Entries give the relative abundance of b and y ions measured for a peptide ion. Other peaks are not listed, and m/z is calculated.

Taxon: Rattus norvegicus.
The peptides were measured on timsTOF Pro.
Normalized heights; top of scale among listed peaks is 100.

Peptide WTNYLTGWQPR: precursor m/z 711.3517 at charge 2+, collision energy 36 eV
```
643.331: 76 (y5)
744.379: 87 (y6)
779.372: 10 (b6)
857.463: 100 (y7)
1020.526: 61 (y8)
1022.473: 31 (b8)
1134.569: 41 (y9)
1150.532: 66 (b9)
```

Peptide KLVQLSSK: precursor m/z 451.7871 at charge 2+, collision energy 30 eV
```
321.177: 68 (y3)
341.255: 43 (b3)
434.261: 88 (y4)
469.313: 100 (b4)
562.320: 44 (y5)
582.397: 55 (b5)
661.388: 84 (y6)
756.461: 65 (b7)
774.472: 57 (y7)
```

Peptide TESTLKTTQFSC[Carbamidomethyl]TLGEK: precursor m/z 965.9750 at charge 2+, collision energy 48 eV
```
231.098: 52 (b2)
318.130: 33 (b3)
333.177: 50 (y3)
419.177: 63 (b4)
446.261: 26 (y4)
547.309: 28 (y5)
660.356: 33 (b6)
707.339: 66 (y6)
794.371: 100 (y7)
862.452: 57 (b8)
941.440: 67 (y8)
1224.611: 23 (b11)
1512.773: 6 (y13)
```

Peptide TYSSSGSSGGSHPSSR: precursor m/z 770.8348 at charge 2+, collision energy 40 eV
```
265.118: 75 (b2)
583.295: 44 (y5)
784.370: 83 (y8)
958.375: 19 (b11)
958.434: 17 (y10)
1102.487: 17 (y12)
1189.519: 100 (y13)
1276.551: 83 (y14)
```

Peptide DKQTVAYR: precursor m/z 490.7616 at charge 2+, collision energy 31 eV
```
244.129: 37 (b2)
338.182: 18 (y2)
372.188: 28 (b3)
409.219: 41 (y3)
473.235: 8 (b4)
508.288: 37 (y4)
572.304: 10 (b5)
609.336: 91 (y5)
737.394: 100 (y6)
806.404: 19 (b7)
```

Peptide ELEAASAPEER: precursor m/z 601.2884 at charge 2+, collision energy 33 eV
```
372.177: 16 (b3)
514.251: 29 (b5)
530.257: 47 (y4)
601.283: 67 (b6)
601.294: 49 (y5)
688.326: 62 (y6)
759.363: 100 (y7)
830.400: 41 (y8)
959.443: 59 (y9)
```

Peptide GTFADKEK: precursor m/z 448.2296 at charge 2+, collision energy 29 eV
```
276.155: 64 (y2)
377.182: 33 (b4)
404.250: 72 (y3)
519.277: 54 (y4)
590.314: 36 (y5)
737.383: 100 (y6)
749.346: 19 (b7)
```

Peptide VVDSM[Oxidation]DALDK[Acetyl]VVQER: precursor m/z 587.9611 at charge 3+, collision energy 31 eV
```
304.162: 25 (y2)
432.220: 100 (y3)
531.289: 50 (y4)
548.238: 13 (b5)
630.357: 26 (y5)
663.265: 9 (b6)
681.340: 44 (y11²⁺)
734.303: 14 (b7)
782.370: 36 (y13²⁺)
800.462: 10 (y6)
847.387: 24 (b8)
915.489: 35 (y7)
962.414: 17 (b9)
1028.573: 28 (y8)
1099.611: 14 (y9)
1214.638: 18 (y10)
```

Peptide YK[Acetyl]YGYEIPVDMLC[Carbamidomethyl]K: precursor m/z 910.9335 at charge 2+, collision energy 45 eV
```
307.143: 32 (y2)
334.176: 73 (b2)
420.228: 36 (y3)
497.239: 56 (b3)
551.268: 47 (y4)
554.261: 28 (b4)
666.295: 36 (y5)
717.324: 15 (b5)
765.363: 4 (y6)
846.367: 30 (b6)
862.416: 100 (y7)
959.451: 33 (b7)
975.500: 31 (y8)
1104.543: 20 (y9)
1155.572: 24 (b9)
1267.606: 17 (y10)
1270.599: 7 (b10)
1324.628: 15 (y11)
1401.640: 14 (b11)
1487.691: 8 (y12)
```

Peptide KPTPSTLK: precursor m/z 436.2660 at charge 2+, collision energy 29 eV
```
327.203: 43 (b3)
361.245: 44 (y3)
448.277: 25 (y4)
511.287: 68 (b5)
545.329: 73 (y5)
612.335: 49 (b6)
646.377: 92 (y6)
725.419: 56 (b7)
743.430: 100 (y7)
```

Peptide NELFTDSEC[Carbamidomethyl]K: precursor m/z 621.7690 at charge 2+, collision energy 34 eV
```
244.093: 29 (b2)
307.143: 19 (y2)
357.177: 39 (b3)
436.186: 19 (y3)
504.245: 15 (b4)
523.218: 16 (y4)
605.293: 22 (b5)
638.245: 50 (y5)
739.293: 100 (y6)
886.361: 55 (y7)
999.445: 39 (y8)
1128.488: 20 (y9)
```

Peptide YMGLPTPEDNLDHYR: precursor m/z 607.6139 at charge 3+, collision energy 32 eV
```
295.111: 8 (b2)
338.182: 4 (y2)
352.133: 47 (b3)
352.180: 1 (y5²⁺)
465.217: 4 (b4)
475.241: 15 (y3)
531.236: 6 (y8²⁺)
562.269: 11 (b5)
579.762: 77 (y9²⁺)
590.268: 13 (y4)
630.286: 32 (y10²⁺)
663.317: 5 (b6)
678.813: 100 (y11²⁺)
703.352: 7 (y5)
735.355: 7 (y12²⁺)
760.370: 3 (b7)
763.865: 9 (y13²⁺)
817.395: 14 (y6)
829.386: 6 (y14²⁺)
932.422: 6 (y7)
1004.439: 3 (b9)
1061.465: 4 (y8)
1118.482: 2 (b10)
1158.517: 14 (y9)
1259.565: 4 (y10)
1356.618: 3 (y11)
```

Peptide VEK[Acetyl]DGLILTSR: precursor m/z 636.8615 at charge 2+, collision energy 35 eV
```
229.118: 16 (b2)
262.151: 11 (y2)
363.199: 52 (y3)
399.224: 51 (b3)
476.283: 82 (y4)
514.251: 42 (b4)
571.272: 26 (b5)
589.367: 94 (y5)
684.356: 29 (b6)
702.451: 35 (y6)
759.472: 89 (y7)
797.440: 11 (b7)
874.499: 100 (y8)
910.524: 21 (b8)
1011.572: 11 (b9)
1044.605: 91 (y9)
1173.647: 17 (y10)
```